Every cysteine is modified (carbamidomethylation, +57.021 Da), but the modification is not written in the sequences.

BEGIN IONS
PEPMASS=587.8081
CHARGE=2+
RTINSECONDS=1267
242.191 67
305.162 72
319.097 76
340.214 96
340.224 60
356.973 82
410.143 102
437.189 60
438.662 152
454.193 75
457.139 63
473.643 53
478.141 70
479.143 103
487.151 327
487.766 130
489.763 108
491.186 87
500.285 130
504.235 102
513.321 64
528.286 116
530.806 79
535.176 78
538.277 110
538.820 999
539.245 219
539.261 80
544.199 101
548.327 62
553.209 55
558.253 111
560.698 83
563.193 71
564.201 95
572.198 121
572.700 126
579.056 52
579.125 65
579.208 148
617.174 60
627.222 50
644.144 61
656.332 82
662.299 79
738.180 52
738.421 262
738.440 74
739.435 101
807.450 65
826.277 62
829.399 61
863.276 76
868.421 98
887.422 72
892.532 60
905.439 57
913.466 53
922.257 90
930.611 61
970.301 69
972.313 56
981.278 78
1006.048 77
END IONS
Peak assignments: 513.32 [y4]; 738.42 [y6 +PQ]; 905.44 [y7 +S(+79.97)]; 437.19 [b3 +RLS(+79.97)]; 662.30 [b5 +PQ]; 887.42 [b7 +PQ]; 807.45 [y7-H3PO4]; 538.82 [precursor-H3PO4(2+)]
Top candidate: RLS(+79.97)PQPQIR (prob. 0.99)
PTMs: phosphorylation on S3 | Formula: C47H84N17O16P | Precursor error: -0.3 ppm | Explained intensity: 25% | Bond coverage: 4 of 8 | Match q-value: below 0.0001 | Source protein: Coiled-coil domain-containing protein 14 (CCDC14, Q49A88) | Observed mass: 1173.602 Da

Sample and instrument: Source organism: Homo sapiens. Recorded for this sample: strain: HEK293T; material: cell lysate; extract: TiO2 phosphopeptide enrichment. The protease here was trypsin.